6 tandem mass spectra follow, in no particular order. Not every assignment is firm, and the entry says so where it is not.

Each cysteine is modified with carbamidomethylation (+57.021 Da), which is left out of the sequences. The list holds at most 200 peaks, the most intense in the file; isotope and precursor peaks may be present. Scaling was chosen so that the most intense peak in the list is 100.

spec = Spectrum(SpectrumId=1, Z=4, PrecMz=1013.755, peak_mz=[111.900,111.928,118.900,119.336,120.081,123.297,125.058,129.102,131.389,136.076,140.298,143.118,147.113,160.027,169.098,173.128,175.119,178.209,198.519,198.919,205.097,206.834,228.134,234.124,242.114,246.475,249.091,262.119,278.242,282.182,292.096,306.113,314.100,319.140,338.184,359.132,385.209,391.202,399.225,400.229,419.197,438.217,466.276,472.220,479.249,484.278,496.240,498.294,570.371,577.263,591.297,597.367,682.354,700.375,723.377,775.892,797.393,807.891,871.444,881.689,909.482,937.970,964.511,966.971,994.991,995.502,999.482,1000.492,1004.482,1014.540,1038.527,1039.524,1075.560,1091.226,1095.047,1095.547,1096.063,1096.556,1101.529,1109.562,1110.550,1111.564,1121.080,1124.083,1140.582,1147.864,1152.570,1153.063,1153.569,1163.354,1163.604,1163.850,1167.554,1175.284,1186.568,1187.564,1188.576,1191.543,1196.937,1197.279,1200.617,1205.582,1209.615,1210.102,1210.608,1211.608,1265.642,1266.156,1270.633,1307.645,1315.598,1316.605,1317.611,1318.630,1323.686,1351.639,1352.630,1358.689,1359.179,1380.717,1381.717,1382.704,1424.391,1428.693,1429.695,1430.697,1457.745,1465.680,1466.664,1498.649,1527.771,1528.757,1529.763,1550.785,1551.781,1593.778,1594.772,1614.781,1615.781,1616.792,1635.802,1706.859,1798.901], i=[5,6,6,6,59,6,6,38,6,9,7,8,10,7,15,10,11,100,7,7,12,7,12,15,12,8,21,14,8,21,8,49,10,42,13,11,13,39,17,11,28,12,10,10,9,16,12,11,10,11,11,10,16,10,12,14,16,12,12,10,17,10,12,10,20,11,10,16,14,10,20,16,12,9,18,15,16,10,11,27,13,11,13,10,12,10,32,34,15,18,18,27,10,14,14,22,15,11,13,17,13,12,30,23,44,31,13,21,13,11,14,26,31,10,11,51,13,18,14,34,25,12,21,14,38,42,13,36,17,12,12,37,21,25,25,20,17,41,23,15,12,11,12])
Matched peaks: 175.119: y1 +R; 338.184: y2 +Y; 466.276: y3 +K; 682.354: y5 +SE; 909.482: y7 +NL; 1038.527: y8 +E; 1109.562: y9 +A; 1210.608: y10 +T; 1323.686: y11 +L; 1380.717: y12 +G; 1527.771: y13 +M[Oxidation]; 1614.781: y14 +S; 807.891: y14++; 937.970: y16++ +FI; 994.991: y17++ +N; 1095.047: y19++ +SL; 1152.570: y20++ +D; 1265.642: y22++ +LI; 1358.689: y24++ +DA; 205.097: b2 +FG; 319.140: b3 +N; 1635.802: b15; 1550.785: y14-CH4SO; 775.892: y14-CH4SO++; 1191.543: b11-NH3; 966.971: b18-H2O++; 292.096: int(SM[Oxidation]G); 419.197: int(M[Oxidation]GLT); 120.081: imm(F); 136.076: imm(Y); 995.502: y17++ isotope; 1039.524: y8 isotope; 1095.547: y19++ isotope; 1096.063: y19++ 2nd isotope; 1096.556: y19++ 3rd isotope; 1110.550: y9 isotope; 1111.564: y9 2nd isotope; 1153.063: y20++ isotope; 1153.569: y20++ 2nd isotope; 1211.608: y10 isotope; 1266.156: y22++ isotope; 1359.179: y24++ isotope; 1381.717: y12 isotope; 1382.704: y12 2nd isotope; 1551.781: y14-CH4SO isotope; 1615.781: y14 isotope; 1616.792: y14 2nd isotope
First choice: FGNFGIEDSIQKDALIDSLNFISM[Oxidation]GLTAENLSEKYR
Probability: 99%
Alternative assignments: none
Modified residues: oxidation on M24; Elemental formula: C179H279N45O60S; Explained intensity: 37%; Stretches of unproven order: F1-G2, F4-K12, D13-A14, S18-L19, F21-I22, N30-L31, S32-E33

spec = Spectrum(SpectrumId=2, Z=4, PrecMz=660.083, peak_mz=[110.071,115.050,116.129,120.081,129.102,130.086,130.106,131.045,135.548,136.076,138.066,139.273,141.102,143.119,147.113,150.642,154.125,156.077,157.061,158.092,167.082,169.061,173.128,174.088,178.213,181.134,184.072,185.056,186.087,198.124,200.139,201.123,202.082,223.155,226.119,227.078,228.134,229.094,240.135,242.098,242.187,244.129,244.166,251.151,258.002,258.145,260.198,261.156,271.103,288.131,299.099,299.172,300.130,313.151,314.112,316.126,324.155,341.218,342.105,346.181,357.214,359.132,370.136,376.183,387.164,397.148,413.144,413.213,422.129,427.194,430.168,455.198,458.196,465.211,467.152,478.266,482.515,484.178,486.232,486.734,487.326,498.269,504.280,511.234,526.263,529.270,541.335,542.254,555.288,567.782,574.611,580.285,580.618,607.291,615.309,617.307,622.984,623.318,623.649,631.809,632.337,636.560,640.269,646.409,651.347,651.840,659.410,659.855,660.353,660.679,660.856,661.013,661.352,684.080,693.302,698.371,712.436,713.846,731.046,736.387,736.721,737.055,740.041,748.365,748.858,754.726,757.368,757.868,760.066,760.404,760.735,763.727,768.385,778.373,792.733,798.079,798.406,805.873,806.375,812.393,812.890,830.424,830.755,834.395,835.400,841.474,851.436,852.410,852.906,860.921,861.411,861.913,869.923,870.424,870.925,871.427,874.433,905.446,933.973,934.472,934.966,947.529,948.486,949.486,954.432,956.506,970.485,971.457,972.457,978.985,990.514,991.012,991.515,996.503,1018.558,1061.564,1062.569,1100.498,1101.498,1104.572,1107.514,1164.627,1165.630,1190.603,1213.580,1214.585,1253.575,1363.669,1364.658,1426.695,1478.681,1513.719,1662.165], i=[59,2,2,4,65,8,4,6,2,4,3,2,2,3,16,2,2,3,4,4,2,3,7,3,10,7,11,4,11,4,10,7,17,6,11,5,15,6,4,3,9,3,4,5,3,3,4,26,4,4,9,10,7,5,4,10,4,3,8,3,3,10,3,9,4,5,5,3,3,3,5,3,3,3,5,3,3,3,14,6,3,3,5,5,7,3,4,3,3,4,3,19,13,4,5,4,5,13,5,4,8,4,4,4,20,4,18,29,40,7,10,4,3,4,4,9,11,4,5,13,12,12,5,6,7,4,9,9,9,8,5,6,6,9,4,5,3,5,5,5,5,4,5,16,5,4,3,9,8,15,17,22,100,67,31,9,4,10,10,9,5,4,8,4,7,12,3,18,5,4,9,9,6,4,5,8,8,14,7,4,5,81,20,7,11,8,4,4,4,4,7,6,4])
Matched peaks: no assignments
First choice: no confident match

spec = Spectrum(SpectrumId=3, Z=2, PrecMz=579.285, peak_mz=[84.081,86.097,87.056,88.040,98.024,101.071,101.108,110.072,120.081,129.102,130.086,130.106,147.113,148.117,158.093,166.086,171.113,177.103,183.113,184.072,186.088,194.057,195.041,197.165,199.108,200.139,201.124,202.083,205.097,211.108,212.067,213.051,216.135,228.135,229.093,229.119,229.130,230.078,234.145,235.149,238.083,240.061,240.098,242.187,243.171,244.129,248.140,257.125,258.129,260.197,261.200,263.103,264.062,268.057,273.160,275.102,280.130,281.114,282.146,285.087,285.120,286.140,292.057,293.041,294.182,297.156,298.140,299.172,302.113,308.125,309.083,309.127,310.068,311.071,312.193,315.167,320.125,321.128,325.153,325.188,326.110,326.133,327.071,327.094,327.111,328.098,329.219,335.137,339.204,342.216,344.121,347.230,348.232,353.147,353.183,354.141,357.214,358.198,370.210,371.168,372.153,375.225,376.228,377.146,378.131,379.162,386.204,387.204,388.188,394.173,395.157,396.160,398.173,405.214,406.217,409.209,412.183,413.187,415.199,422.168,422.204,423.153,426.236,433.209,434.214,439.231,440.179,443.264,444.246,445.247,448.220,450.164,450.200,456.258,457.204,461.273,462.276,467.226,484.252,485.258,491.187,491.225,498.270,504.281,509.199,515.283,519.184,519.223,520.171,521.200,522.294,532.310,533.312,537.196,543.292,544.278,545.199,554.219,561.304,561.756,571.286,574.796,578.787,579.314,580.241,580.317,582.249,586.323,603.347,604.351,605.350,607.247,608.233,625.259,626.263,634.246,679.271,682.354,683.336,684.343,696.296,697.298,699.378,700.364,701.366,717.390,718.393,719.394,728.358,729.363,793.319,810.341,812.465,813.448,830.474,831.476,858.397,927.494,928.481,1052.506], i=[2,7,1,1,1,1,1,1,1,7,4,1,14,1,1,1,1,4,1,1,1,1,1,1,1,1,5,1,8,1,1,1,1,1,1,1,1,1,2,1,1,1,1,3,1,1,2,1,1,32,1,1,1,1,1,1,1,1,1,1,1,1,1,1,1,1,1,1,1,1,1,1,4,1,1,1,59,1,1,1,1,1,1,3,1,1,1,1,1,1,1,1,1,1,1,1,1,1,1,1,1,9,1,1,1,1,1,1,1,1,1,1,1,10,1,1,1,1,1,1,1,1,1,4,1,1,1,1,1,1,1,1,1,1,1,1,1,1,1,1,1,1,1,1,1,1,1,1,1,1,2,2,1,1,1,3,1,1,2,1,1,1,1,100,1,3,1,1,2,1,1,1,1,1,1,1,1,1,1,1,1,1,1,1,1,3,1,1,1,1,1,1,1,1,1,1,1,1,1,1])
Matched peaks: 147.113: y1 +K; 260.197: y2 +I; 375.225: y3 +D; 522.294: y4 +F; 263.103: b2 +FN[Deamidated]; 320.125: b3 +G; 433.209: b4 +I; 129.102: y1-H2O; 130.086: y1-NH3; 242.187: y2-H2O; 243.171: y2-NH3; 357.214: y3-H2O; 358.198: y3-NH3; 504.281: y4-H2O; 302.113: b3-H2O; 415.199: b4-H2O; 405.214: a4; 578.787: parent++; 171.113: int(GI); 201.124: int(ID-CO); 229.119: int(ID); 286.140: int(N[Deamidated]GI); 84.081: imm(K-NH3); 86.097: imm(L/I); 88.040: imm(D); 101.108: imm(K); 120.081: imm(F); 130.106: y1-H2O isotope; 148.117: y1 isotope; 261.200: y2 isotope; 321.128: b3 isotope; 376.228: y3 isotope; 406.217: a4 isotope; 434.214: b4 isotope
First choice: FN[Deamidated]GIDSFDIK isolated at M+1
Probability: 90%
Alternative assignments: none
Modified residues: deamidation on N2; Elemental formula: C53H77N11O18; Explained intensity: 47%; Stretches of unproven order: F1-N2, D5-S6

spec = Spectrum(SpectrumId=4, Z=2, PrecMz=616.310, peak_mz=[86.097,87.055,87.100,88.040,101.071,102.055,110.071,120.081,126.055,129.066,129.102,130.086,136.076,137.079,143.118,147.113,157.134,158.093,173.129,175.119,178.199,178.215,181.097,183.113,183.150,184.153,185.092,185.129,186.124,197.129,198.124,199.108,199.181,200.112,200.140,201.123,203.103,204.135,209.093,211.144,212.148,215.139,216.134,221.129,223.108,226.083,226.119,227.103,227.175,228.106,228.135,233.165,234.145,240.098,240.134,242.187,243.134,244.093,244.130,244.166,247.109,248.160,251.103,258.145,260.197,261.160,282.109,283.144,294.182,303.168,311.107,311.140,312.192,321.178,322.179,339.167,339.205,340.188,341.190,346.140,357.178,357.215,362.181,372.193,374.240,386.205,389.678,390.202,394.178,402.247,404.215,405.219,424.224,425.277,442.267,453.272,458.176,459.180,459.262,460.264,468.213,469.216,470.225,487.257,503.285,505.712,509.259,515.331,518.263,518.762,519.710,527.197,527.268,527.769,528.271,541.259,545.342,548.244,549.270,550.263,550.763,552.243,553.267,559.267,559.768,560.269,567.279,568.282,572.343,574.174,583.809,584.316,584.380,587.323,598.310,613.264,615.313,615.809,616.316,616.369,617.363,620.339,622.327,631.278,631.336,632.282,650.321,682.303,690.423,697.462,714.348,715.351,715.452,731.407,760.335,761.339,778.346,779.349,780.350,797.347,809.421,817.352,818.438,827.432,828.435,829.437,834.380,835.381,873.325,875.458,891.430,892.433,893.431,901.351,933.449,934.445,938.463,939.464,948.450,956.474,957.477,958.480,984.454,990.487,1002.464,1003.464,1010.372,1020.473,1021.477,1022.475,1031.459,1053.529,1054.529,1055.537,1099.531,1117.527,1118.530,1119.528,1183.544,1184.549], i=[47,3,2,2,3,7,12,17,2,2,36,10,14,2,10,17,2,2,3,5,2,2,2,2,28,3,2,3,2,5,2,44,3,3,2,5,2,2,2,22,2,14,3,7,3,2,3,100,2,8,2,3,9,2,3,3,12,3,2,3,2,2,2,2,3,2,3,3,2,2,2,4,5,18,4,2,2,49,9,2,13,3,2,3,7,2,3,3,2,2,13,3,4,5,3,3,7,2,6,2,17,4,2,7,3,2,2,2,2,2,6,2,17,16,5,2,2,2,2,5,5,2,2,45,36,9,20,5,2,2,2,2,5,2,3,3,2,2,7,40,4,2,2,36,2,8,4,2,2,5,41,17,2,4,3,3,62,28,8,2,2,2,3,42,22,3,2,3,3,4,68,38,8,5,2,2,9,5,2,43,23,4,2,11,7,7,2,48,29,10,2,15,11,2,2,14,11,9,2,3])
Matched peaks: 147.113: y1 +K; 234.145: y2 +S; 321.178: y3 +S; 468.213: y4 +M[Oxidation]; 631.278: y5 +Y; 778.346: y6 +F; 389.678: y6++; 891.430: y7 +I; 1020.473: y8 +E; 1117.527: y9 +P; 559.267: y9++; 211.144: b2 +LP; 340.188: b3 +E; 453.272: b4 +I; 129.102: y1-H2O; 130.086: y1-NH3; 216.134: y2-H2O; 303.168: y3-H2O; 404.215: y4-CH4SO; 567.279: y5-CH4SO; 613.264: y5-H2O; 714.348: y6-CH4SO; 760.335: y6-H2O; 827.432: y7-CH4SO; 956.474: y8-CH4SO; 1002.464: y8-H2O; 1053.529: y9-CH4SO; 527.268: y9-CH4SO++; 550.263: y9-H2O++; 183.150: a2; 312.192: a3; 425.277: a4; 583.809: parent-CH4SO++; 615.809: parent++; 199.108: int(PE-CO); 209.093: int(PE-H2O); 215.139: int(EI-CO); 227.103: int(PE); 233.165: int(IF-CO); 243.134: int(EI); 261.160: int(IF); 283.144: int(FY-CO); 311.107: int(YM[Oxidation]); 311.140: int(FY); 372.193: int(EIF-H2O); 390.202: int(EIF); 424.224: int(IFY); 458.176: int(FYM[Oxidation]); 487.257: int(PEIF); 553.267: int(EIFY); 650.321: int(PEIFY); 797.347: int(PEIFYM[Oxidation]); 86.097: imm(L/I); 102.055: imm(E); 120.081: imm(F); 136.076: imm(Y); 87.100: imm(L/I) isotope; 137.079: imm(Y) isotope; 184.153: a2 isotope; 200.112: int(PE-CO) isotope; 212.148: b2 isotope; 228.106: int(PE) isotope; 322.179: y3 isotope; 341.190: b3 isotope; 405.219: y4-CH4SO isotope; 459.180: int(FYM[Oxidation]) isotope; 469.216: y4 isotope; 470.225: y4 2nd isotope; 527.769: y9-CH4SO++ isotope; 528.271: y9-CH4SO++ 2nd isotope; 550.763: y9-H2O++ isotope; 559.768: y9++ isotope; 560.269: y9++ 2nd isotope; 568.282: y5-CH4SO isotope; 584.316: parent-CH4SO++ isotope; 616.316: parent++ isotope; 632.282: y5 isotope; 715.351: y6-CH4SO isotope; 761.339: y6-H2O isotope; 779.349: y6 isotope; 780.350: y6 2nd isotope; 828.435: y7-CH4SO isotope; 829.437: y7-CH4SO 2nd isotope; 892.433: y7 isotope; 893.431: y7 2nd isotope; 957.477: y8-CH4SO isotope; 958.480: y8-CH4SO 2nd isotope; 1003.464: y8-H2O isotope; 1021.477: y8 isotope; 1022.475: y8 2nd isotope; 1054.529: y9-CH4SO isotope; 1055.537: y9-CH4SO 2nd isotope; 1118.530: y9 isotope; 1119.528: y9 2nd isotope
First choice: LPEIFYM[Oxidation]SSK isolated at M+1
Probability: 99%
Alternative assignments: none
Modified residues: oxidation on M7; Elemental formula: C57H87N11O17S; Explained intensity: 79%; Stretches of unproven order: none

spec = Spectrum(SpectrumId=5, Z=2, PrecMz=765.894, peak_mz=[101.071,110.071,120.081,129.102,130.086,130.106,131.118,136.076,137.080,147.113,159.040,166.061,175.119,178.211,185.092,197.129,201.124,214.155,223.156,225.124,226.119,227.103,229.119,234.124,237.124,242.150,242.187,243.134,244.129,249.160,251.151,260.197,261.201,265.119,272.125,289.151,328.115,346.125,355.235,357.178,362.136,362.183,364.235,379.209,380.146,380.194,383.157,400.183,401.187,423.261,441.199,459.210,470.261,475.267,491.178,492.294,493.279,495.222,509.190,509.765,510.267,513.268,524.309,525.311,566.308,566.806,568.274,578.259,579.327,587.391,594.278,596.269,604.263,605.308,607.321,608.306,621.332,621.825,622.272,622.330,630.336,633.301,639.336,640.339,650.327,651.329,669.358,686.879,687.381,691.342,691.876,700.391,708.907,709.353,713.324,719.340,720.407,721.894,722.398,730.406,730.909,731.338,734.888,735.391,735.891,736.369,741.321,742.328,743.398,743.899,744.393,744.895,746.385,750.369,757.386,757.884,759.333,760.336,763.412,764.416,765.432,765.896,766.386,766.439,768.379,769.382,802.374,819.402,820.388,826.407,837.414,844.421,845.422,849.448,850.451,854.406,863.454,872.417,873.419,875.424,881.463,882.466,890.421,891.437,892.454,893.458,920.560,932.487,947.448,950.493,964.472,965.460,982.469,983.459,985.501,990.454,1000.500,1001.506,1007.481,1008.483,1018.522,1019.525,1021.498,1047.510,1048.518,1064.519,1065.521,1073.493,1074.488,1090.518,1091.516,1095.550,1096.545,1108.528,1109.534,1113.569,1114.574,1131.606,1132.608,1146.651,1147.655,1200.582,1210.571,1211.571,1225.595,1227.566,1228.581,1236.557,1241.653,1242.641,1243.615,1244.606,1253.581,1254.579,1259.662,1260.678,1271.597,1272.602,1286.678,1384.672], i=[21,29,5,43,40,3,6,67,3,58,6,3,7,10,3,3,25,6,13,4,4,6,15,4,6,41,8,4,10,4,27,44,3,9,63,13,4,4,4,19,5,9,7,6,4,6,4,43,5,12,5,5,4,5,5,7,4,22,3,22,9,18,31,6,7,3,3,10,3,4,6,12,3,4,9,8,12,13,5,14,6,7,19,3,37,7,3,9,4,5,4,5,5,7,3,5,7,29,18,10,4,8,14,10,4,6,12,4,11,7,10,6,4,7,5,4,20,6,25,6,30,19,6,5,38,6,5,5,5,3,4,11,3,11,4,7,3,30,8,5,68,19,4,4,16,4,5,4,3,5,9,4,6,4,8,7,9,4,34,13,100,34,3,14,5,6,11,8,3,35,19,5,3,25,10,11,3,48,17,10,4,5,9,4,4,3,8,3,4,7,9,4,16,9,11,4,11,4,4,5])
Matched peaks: 147.113: y1 +K; 260.197: y2 +L; 423.261: y3 +Y; 524.309: y4 +T; 639.336: y5 +D; 768.379: y6 +E; 881.463: y7 +L; 1018.522: y8 +H; 509.765: y8++; 1131.606: y9 +L; 566.308: y9++; 1108.528: b9; 1384.672: b11 +YL; 129.102: y1-H2O; 130.086: y1-NH3; 242.187: y2-H2O; 621.332: y5-H2O; 750.369: y6-H2O; 863.454: y7-H2O; 1242.641: y10-H2O; 1243.615: y10-NH3; 621.825: y10-H2O++; 875.424: b7-NH3; 1090.518: b9-H2O; 1253.581: b10-H2O; 243.134: a2; 765.896: parent++; 223.156: int(LH-CO); 237.124: int(TY-CO); 251.151: int(LH); 265.119: int(TY); 328.115: int(EDT-H2O); 346.125: int(EDT); 362.136: int(DTY-H2O); 364.235: int(LHL); 380.146: int(DTY); 380.194: int(Q[Deamidated]LH); 459.210: int(LEDT); 493.279: int(IQ[Deamidated]LH); 495.222: int(HLED); 509.190: int(EDTY); 110.071: imm(H); 136.076: imm(Y); 130.106: y1-H2O isotope; 137.080: imm(Y) isotope; 261.201: y2 isotope; 510.267: y8++ isotope; 525.311: y4 isotope; 566.806: y9++ isotope; 622.330: y10-H2O++ isotope; 640.339: y5 isotope; 766.386: parent++ isotope; 769.382: y6 isotope; 882.466: y7 isotope; 1019.525: y8 isotope; 1091.516: b9-H2O isotope; 1109.534: b9 isotope; 1132.608: y9 isotope; 1244.606: y10-NH3 isotope; 1254.579: b10-H2O isotope
First choice: [Acetyl]-DIQ[Deamidated]LHLEDTYLK
Probability: 90%
Alternative assignments: none
Modified residues: acetylation on the N-terminus and deamidation on Q3; Elemental formula: C69H107N15O24; Explained intensity: 47%; Stretches of unproven order: D1-Q3

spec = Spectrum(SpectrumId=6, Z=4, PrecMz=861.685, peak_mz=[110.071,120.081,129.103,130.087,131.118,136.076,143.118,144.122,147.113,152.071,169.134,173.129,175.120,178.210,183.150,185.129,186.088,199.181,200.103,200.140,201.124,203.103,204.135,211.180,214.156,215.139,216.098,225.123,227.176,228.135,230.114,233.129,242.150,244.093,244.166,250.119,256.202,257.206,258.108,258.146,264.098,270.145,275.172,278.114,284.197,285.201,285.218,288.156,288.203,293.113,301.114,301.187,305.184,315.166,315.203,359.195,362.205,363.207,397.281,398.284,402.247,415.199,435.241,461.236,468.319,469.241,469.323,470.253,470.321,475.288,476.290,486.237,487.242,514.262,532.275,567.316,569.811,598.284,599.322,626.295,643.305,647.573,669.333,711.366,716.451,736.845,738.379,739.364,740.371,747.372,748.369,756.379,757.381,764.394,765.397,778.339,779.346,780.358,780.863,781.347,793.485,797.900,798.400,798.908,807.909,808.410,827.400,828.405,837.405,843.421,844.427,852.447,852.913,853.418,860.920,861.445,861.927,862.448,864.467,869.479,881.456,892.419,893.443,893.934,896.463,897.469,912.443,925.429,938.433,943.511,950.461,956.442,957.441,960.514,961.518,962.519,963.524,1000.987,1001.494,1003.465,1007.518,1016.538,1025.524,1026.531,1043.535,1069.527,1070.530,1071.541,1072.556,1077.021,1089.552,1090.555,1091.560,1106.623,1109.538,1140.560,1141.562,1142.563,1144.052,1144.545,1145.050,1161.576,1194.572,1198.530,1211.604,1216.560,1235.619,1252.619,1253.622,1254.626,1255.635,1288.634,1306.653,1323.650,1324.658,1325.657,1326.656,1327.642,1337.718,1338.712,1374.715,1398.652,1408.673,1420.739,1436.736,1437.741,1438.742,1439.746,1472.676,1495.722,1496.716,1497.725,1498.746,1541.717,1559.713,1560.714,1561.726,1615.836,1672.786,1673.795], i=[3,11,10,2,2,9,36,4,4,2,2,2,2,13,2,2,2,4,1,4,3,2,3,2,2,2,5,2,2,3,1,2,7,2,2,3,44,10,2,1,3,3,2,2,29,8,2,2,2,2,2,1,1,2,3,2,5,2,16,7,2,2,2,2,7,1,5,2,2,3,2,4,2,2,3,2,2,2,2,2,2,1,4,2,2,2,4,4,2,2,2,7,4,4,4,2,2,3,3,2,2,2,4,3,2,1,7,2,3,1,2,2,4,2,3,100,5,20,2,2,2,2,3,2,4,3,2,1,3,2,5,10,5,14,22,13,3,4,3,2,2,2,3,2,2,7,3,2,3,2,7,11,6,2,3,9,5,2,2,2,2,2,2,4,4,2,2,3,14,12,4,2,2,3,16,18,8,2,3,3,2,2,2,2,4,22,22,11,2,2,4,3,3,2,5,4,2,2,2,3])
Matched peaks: 147.113: y1 +K; 204.135: y2 +G; 275.172: y3 +A; 461.236: y5 +GE; 532.275: y6 +A; 669.333: y7 +H; 827.400: y9 +AS; 956.442: y10 +E; 1069.527: y11 +I; 1140.560: y12 +A; 1211.604: y13 +A; 1325.657: y14 +N; 1472.676: y15 +M[Oxidation]; 736.845: y15++; 1559.713: y16 +S; 780.358: y16++; 1672.786: y17 +L; 893.443: y18++ +L; 950.461: y19++ +N; 1000.987: y20++ +T; 739.364: y22+++ +SQ; 1144.052: y23++ +A; 896.463: y27+++; 242.150: b2 +LQ; 643.305: b6; 756.379: b7 +L; 869.479: b8 +I; 1043.535: b10 +SS; 129.103: y1-H2O; 130.087: y1-NH3; 258.146: y3-NH3; 514.262: y6-H2O; 938.433: y10-H2O; 1194.572: y13-NH3; 1408.673: y15-CH4SO; 1495.722: y16-CH4SO; 1541.717: y16-H2O; 748.369: y16-CH4SO++; 1235.619: y25-NH3++; 225.123: b2-NH3; 738.379: b7-H2O; 852.447: b8-NH3; 1025.524: b10-H2O; 214.156: a2; 861.445: parent++++; 258.108: int(AGE); 270.145: int(ISS-H2O); 288.156: int(ISS); 315.166: int(NSL); 359.195: int(SSIA); 110.071: imm(H); 757.381: b7 isotope; 780.863: y16++ isotope; 828.405: y9 isotope; 893.934: y18++ isotope; 957.441: y10 isotope; 1001.494: y20++ isotope; 1026.531: b10-H2O isotope; 1070.530: y11 isotope; 1071.541: y11 2nd isotope; 1072.556: y11 3rd isotope; 1141.562: y12 isotope; 1142.563: y12 2nd isotope; 1144.545: y23++ isotope; 1145.050: y23++ 2nd isotope; 1326.656: y14 isotope; 1327.642: y14 2nd isotope; 1496.716: y16-CH4SO isotope; 1497.725: y16-CH4SO 2nd isotope; 1498.746: y16-CH4SO 3rd isotope; 1560.714: y16 isotope; 1561.726: y16 2nd isotope; 1673.795: y17 isotope
First choice: LQEANSLISSIASQTNLLSM[Oxidation]NAAIEASHAGEAGK isolated at M+1
Probability: 98%
Alternative assignments: none
Modified residues: oxidation on M20; Elemental formula: C143H240N42O54S; Explained intensity: 36%; Stretches of unproven order: L1-Q2, E3-S6, S13-Q14, A26-S27, G30-E31

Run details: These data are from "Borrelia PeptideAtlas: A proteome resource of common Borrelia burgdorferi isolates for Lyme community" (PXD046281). The origin of the sample is Borreliella burgdorferi.